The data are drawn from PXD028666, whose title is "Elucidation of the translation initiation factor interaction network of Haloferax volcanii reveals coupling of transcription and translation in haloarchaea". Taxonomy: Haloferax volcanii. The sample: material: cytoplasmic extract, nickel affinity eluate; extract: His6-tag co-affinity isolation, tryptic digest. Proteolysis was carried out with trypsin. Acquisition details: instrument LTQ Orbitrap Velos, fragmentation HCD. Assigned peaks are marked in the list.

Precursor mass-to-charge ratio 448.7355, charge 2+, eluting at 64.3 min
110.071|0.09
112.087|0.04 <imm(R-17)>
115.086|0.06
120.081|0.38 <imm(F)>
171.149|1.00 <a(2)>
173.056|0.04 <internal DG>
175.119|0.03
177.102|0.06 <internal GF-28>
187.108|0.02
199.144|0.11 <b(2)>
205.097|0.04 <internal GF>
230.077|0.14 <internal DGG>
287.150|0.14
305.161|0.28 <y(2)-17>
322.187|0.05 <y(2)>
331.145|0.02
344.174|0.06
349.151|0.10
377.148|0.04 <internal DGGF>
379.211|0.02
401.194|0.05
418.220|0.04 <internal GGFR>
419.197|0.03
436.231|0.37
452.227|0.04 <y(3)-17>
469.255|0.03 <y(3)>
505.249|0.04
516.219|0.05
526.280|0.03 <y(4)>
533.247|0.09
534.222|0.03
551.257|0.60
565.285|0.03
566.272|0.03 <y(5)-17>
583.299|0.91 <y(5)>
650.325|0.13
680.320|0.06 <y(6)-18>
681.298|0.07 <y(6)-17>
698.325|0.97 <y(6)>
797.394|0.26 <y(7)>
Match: VVDGGFRF
Estimated confidence: secure, 99%
Modifications: none | Elemental formula: C42H61N11O11 | Calculated mass: 895.4552 Da | Intensity explained: 70% | Backbone bonds with an ion: 6 of 7 | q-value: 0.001